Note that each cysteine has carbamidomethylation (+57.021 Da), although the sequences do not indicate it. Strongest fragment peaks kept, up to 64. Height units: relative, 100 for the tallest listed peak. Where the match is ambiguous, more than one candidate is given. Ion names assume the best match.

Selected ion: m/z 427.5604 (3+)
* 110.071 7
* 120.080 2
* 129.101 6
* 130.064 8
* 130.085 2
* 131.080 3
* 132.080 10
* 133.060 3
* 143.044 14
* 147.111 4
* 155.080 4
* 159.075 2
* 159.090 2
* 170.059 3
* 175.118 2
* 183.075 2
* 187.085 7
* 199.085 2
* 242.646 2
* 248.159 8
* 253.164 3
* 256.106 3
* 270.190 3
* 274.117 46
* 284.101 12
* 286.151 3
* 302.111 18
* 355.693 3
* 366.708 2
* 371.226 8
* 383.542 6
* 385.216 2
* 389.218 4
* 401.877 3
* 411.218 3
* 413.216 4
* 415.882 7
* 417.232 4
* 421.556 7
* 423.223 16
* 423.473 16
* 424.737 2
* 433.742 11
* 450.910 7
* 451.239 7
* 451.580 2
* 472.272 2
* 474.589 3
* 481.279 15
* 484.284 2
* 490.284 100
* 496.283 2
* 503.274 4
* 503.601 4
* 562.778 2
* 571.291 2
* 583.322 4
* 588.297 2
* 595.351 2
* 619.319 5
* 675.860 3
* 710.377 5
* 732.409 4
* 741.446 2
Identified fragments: imm. H = 110.07, y1-H2O = 129.10, y1-NH3 = 130.09, y1 = 147.11, imm. W = 159.09, y4++ = 242.65, y2 = 248.16, int(LR) = 270.19, a2 = 274.12, b2-H2O = 284.10, b4++ = 286.15, b2 = 302.11, y6++ = 355.69, y3 = 385.22, y9+++ = 389.22, p-H2O+++ = 421.56, y7-H2O++ = 424.74, y7++ = 433.74, y8-H2O++ = 481.28, y4 = 484.28, y8++ = 490.28, int(LRPE) = 496.28, b4 = 571.29, y9++ = 583.32, y6 = 710.38
Best match: DWLRPEVHTK - 0.99
PTMs: none | Molecular formula: C58H89N17O16 | Share of listed intensity explained: 59% | Bonds covered: 8 of 9 | Source protein: Zinc finger protein 444 (ZNF444, Q8N0Y2) | Residues: 47-56 | Organism: Homo sapiens | Observed mass: 1279.659 Da | Order not shown by the fragments: P5-E6

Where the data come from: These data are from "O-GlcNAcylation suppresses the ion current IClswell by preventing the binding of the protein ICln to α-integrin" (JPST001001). The sample was obtained from Homo sapiens. Cleaved with trypsin. The measurements were made on Q Exactive.